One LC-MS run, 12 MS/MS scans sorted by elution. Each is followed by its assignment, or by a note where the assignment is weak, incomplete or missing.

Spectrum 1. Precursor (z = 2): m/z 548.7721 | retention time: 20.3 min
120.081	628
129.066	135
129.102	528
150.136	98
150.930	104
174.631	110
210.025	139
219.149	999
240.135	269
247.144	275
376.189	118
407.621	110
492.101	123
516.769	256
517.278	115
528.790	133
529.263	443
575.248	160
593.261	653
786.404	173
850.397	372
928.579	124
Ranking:
  FVEKPSM(+15.99)DK, probability 0.65
What each peak is: 593.26 is y_5; 850.40 is y_7 +EK; 247.14 is b_2 +FV; 376.19 is b_3 +E; 129.10 is y_1-H2O; 529.26 is y_5-CH4SO; 575.25 is y_5-H2O; 786.40 is y_7-CH4SO; 219.15 is a_2; 516.77 is parent-CH4SO 2+; 120.08 is imm(F)

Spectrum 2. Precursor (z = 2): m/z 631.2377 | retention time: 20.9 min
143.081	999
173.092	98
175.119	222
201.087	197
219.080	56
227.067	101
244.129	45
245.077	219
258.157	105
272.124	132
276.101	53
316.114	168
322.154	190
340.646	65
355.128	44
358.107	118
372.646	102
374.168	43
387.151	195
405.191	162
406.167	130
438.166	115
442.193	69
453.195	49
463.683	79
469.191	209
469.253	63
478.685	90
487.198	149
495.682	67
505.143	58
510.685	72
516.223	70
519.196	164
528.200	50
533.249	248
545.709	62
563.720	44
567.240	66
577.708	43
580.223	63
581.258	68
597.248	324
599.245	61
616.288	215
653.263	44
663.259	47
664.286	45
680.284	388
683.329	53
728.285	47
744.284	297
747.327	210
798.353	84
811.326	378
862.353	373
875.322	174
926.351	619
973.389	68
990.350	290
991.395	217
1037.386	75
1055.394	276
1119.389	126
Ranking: no peptide assigned

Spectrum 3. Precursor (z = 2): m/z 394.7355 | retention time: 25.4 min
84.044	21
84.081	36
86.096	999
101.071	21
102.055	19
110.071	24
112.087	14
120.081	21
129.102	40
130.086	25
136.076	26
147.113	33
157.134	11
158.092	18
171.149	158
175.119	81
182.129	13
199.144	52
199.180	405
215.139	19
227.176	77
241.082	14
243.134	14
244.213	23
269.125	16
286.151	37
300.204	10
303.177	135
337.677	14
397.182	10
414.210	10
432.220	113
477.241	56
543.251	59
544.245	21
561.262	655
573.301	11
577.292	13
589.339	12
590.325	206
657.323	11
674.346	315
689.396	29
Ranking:
  VVLSNTR, probability 0.70
What each peak is: 175.12 is y_1 +R; 477.24 is y_4 +SNT; 590.33 is y_5 +L; 689.40 is y_6 +V; 199.14 is b_2 +VV; 158.09 is y_1-NH3; 573.30 is y_5-NH3; 171.15 is a_2; 86.10 is imm(L/I); 112.09 is imm(R-NH3)

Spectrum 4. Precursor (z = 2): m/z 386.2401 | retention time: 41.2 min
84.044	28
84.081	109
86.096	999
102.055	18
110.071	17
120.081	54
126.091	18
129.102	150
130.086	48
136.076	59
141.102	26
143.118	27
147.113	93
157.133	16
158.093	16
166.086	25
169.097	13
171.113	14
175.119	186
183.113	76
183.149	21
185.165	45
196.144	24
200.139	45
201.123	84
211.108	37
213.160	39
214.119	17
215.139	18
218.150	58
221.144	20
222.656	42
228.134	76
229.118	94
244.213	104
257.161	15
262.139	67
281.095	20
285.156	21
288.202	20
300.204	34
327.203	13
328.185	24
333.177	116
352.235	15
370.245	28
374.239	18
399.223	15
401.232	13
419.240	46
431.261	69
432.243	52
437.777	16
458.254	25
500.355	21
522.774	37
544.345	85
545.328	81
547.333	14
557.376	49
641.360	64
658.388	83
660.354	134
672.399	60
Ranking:
  LNLGGVAK, probability 0.95
Mods: none
Monoisotopic mass: 770.4650 Da
Backbone bonds with an ion: 6 of 7
What each peak is: 147.11 is y_1 +K; 218.15 is y_2 +A; 374.24 is y_4 +GV; 431.26 is y_5 +G; 544.35 is y_6 +L; 658.39 is y_7 +N; 228.13 is b_2 +LN; 129.10 is y_1-H2O; 130.09 is y_1-NH3; 201.12 is y_2-NH3; 641.36 is y_7-NH3; 211.11 is b_2-NH3; 200.14 is a_2; 143.12 is LG-CO internal; 171.11 is LG internal; 214.12 is GGV internal; 285.16 is NLG internal; 327.20 is LGGV internal; 84.08 is imm(K-NH3); 86.10 is imm(L/I)

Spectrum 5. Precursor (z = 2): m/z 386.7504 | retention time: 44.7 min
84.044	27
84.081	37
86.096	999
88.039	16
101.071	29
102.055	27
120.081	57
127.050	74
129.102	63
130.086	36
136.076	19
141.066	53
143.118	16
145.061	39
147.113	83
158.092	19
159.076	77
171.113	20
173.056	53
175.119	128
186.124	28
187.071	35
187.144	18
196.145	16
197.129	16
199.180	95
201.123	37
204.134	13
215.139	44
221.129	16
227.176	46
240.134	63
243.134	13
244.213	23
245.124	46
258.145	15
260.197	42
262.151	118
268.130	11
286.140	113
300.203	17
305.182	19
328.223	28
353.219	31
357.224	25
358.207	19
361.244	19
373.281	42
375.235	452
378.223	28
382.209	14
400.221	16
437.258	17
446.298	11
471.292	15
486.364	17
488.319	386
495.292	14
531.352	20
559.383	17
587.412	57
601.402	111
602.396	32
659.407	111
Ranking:
  LGLQTIK, probability 0.60
What each peak is: 147.11 is y_1 +K; 260.20 is y_2 +I; 361.24 is y_3 +T; 659.41 is y_6 +GLQ; 171.11 is b_2 +LG; 129.10 is y_1-H2O; 130.09 is y_1-NH3; 471.29 is y_4-H2O; 495.29 is b_5-H2O; 143.12 is a_2; 400.22 is GLQT internal; 84.04 is imm(Q-NH3); 84.08 is imm(K-NH3); 86.10 is imm(L/I); 101.07 is imm(Q)

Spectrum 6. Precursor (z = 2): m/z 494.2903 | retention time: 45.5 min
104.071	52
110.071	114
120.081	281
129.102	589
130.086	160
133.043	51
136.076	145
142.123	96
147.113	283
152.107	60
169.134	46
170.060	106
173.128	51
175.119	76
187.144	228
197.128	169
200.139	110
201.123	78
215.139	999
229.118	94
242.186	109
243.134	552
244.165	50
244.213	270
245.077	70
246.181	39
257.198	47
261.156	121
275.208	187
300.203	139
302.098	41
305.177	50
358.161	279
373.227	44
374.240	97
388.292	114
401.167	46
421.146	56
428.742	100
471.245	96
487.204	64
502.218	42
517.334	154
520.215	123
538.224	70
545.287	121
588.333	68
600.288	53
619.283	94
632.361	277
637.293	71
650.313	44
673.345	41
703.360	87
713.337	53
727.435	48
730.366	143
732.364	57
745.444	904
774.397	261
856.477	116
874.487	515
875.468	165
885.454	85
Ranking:
  IDIEEIKK, probability 0.90
Mods: none
Monoisotopic mass: 986.5648 Da
Backbone bonds with an ion: 6 of 7
What each peak is: 147.11 is y_1 +K; 275.21 is y_2 +K; 388.29 is y_3 +I; 517.33 is y_4 +E; 874.49 is y_7 +DIE; 229.12 is b_2 +ID; 471.25 is b_4 +IE; 600.29 is b_5 +E; 129.10 is y_1-H2O; 130.09 is y_1-NH3; 257.20 is y_2-H2O; 856.48 is y_7-H2O; 428.74 is y_7-H2O 2+; 201.12 is a_2

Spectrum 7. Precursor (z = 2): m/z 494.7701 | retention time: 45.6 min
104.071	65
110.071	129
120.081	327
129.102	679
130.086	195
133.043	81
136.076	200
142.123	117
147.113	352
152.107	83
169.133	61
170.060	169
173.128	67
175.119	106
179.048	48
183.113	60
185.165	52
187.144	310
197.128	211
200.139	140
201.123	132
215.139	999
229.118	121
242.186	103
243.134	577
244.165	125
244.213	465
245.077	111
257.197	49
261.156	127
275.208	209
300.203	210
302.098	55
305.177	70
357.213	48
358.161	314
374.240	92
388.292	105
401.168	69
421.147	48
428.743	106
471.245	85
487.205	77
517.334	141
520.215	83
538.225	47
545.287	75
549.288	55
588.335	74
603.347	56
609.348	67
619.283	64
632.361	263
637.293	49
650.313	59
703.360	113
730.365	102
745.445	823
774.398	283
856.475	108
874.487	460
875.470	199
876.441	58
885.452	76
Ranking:
  NEIDELKK, probability 0.99
Mods: none
Monoisotopic mass: 987.5237 Da
Backbone bonds with an ion: 7 of 7
What each peak is: 147.11 is y_1 +K; 275.21 is y_2 +K; 388.29 is y_3 +L; 517.33 is y_4 +E; 632.36 is y_5 +D; 745.45 is y_6 +I; 874.49 is y_7 +E; 129.10 is y_1-H2O; 130.09 is y_1-NH3; 257.20 is y_2-H2O; 856.48 is y_7-H2O; 428.74 is y_7-H2O 2+; 358.16 is EID internal; 471.25 is IDEL internal; 487.21 is EIDE internal

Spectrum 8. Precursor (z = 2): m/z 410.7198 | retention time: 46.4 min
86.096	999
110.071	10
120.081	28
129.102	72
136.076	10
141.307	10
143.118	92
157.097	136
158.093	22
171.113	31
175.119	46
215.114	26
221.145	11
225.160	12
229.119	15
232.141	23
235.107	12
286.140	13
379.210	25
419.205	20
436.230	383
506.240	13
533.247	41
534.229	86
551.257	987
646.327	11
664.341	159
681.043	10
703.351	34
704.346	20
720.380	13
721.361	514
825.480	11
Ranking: unknown

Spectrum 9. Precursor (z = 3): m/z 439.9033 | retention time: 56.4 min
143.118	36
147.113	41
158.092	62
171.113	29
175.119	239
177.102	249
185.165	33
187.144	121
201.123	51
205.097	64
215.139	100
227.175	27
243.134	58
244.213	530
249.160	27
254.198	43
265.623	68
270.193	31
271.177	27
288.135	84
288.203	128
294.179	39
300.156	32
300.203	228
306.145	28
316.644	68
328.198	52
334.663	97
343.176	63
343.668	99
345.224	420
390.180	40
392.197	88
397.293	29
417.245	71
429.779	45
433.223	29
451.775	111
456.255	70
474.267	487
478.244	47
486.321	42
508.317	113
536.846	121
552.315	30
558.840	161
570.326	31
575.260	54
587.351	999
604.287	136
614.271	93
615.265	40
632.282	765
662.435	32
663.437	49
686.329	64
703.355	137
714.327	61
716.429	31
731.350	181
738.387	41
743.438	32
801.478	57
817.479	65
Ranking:
  TRDIMNLEGIR, probability 0.55
  TRDIMNELGIR, probability 0.20
The peaks leave doubt about the order of one residue pair.
What each peak is for the leading candidate: 175.12 is y_1 +R; 288.20 is y_2 +I; 345.22 is y_3 +G; 474.27 is y_4 +E; 587.35 is y_5 +L; 294.18 is y_5 2+; 731.35 is b_6; 158.09 is y_1-NH3; 270.19 is y_2-H2O; 271.18 is y_2-NH3; 328.20 is y_3-NH3; 456.26 is y_4-H2O; 570.33 is y_5-NH3; 300.16 is b_5-H2O 2+; 714.33 is b_6-NH3; 703.36 is a_6

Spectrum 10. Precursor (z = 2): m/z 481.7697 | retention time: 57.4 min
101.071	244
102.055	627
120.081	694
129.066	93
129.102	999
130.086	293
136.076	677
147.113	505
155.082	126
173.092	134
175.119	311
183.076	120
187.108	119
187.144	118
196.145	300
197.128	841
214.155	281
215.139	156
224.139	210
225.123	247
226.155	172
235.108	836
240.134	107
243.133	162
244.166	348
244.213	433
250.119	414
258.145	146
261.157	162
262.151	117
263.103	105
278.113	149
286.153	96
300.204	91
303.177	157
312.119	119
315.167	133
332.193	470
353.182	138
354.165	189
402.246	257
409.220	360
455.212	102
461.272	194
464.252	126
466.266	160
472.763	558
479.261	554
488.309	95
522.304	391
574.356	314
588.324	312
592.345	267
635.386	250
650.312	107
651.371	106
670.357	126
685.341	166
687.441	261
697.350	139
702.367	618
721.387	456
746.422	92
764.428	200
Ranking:
  QLELFGQK, probability 0.98
Mods: none
Monoisotopic mass: 961.5233 Da
Backbone bonds with an ion: 5 of 7
What each peak is: 147.11 is y_1 +K; 332.19 is y_3 +GQ; 479.26 is y_4 +F; 240.13 is y_4 2+; 592.35 is y_5 +L; 721.39 is y_6 +E; 129.10 is y_1-H2O; 130.09 is y_1-NH3; 258.15 is y_2-NH3; 315.17 is y_3-NH3; 224.14 is b_2-H2O; 225.12 is b_2-NH3; 353.18 is b_3-H2O; 354.17 is b_3-NH3; 466.27 is b_4-H2O; 670.36 is b_6-H2O; 101.07 is a_1; 214.16 is a_2; 472.76 is parent-H2O 2+; 102.06 is imm(E); 120.08 is imm(F)

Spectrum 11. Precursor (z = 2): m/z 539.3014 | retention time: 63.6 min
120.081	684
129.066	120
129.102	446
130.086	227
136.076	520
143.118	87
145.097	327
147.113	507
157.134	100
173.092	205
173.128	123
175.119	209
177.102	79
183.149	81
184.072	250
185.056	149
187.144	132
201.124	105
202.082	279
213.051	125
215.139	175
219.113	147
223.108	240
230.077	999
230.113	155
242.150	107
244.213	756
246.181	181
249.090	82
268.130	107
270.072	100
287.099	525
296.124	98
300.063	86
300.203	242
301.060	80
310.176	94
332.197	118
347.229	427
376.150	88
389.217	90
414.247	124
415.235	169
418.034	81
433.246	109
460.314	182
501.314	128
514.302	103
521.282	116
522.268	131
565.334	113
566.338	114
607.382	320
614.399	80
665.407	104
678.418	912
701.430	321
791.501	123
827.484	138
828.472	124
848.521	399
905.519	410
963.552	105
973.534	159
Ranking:
  NDPTIKYVK, probability 0.65
What each peak is: 147.11 is y_1 +K; 246.18 is y_2 +V; 848.52 is y_7; 963.55 is y_8 +D; 230.08 is b_2 +ND; 129.10 is y_1-H2O; 130.09 is y_1-NH3; 213.05 is b_2-NH3; 202.08 is a_2; 136.08 is imm(Y)

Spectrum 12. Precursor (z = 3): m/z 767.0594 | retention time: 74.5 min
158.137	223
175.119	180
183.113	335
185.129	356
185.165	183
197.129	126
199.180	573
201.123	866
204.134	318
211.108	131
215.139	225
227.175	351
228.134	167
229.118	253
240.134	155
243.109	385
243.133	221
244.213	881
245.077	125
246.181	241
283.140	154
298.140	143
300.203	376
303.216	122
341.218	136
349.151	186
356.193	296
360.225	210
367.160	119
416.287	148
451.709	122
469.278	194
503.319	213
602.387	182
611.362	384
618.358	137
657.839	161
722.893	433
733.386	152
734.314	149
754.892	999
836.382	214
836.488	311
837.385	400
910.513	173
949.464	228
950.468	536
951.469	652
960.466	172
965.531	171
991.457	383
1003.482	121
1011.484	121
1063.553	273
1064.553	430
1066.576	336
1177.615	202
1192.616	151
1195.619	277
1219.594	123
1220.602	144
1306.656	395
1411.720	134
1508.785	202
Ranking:
  DPHGNVNVSAIETESFVSGIVK, probability 0.90
Mods: none
Monoisotopic mass: 2298.1492 Da
Backbone bonds with an ion: 9 of 21
What each peak is: 246.18 is y_2 +VK; 416.29 is y_4 +GI; 503.32 is y_5 +S; 602.39 is y_6 +V; 836.49 is y_8 +SF; 965.53 is y_9 +E; 1066.58 is y_10 +T; 1195.62 is y_11 +E; 991.46 is b_10; 1177.62 is y_11-H2O; 451.71 is b_9-H2O 2+
Apparently also in the isolation window: ILNQLLTEMDGVGK, 2+, precursor 765.91. Ions: 204.13 is y_2; 227.18 is b_2; 341.22 is b_3; 360.23 is y_4; 469.28 is b_4; 836.38 is y_8; 949.46 is y_9

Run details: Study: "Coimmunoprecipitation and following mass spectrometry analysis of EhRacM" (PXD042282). Organism(s): Entamoeba histolytica HM-1:IMSS. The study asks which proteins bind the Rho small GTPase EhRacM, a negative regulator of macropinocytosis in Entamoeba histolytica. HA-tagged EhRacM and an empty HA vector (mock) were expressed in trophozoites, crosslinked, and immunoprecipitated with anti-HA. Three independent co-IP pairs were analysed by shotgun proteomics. Conditions of this sample: strain: HM-1:IMSS; material: trophozoites; genotype: empty vector (pEhEx-HA mock); treatment: DSP crosslinking; medium: BIS medium; extract: anti-HA co-immunoprecipitation eluate. The digestion used trypsin. Instrument used: Orbitrap Fusion Lumos.